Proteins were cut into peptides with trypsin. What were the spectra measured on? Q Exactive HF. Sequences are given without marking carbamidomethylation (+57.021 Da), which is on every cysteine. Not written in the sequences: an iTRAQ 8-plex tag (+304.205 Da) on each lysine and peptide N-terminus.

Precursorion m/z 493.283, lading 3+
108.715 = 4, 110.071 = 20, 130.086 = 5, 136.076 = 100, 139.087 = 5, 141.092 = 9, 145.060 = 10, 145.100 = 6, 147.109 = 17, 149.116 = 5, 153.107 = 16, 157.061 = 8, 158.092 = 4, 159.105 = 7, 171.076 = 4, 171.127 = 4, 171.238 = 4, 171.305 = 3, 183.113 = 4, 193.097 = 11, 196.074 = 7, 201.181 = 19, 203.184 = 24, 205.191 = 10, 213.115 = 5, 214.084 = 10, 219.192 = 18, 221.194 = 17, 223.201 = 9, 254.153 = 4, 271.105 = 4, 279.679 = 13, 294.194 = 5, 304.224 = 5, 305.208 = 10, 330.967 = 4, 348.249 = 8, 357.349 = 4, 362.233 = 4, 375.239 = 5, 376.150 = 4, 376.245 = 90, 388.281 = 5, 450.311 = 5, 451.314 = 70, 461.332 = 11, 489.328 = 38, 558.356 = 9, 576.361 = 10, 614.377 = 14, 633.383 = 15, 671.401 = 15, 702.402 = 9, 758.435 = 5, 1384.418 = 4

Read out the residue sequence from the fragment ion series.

A precursor at m/z 493.283 with charge 3+ means a neutral mass of 1476.827 Da.

The y ladder begins at 19.018 (water plus a proton) and is read from the C-terminus:
y1 451.314: +432.296 = K(+304.21)
y2 614.377: +163.063 = Y
y3 671.401: +57.024 = G
y4 758.435: +87.034 = S
Intact peptide (MH+) less the final y ion: 719.40 = a gap that this step does not resolve

b-ion ladder, read starting at the N-terminus, from a single proton (1.007):
b1 376.245: +375.238 = A with the terminal +304.21
b2 489.328: +113.083 = L/I
b3 576.361: +87.033 = S
b4 633.383: +57.022 = G

From b 633.383, y 758.435 and the neutral mass: 87.02 = S

The peptide that matches is ALSGSSGYK, with a calculated mass of 1476.840 Da. Note that the steps do not separate L from I.

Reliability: 99%
Annotation: {"136.076": "immonium Y", "145.060": "int. SG", "305.208": "whole tag", "348.249": "a1+", "376.245": "b1+", "451.314": "y1+", "461.332": "a2+", "489.328": "b2+", "558.356": "b3-H2O+", "576.361": "b3+", "614.377": "y2+", "633.383": "b4+", "671.401": "y3+", "702.402": "b5-H2O+", "758.435": "y4+"}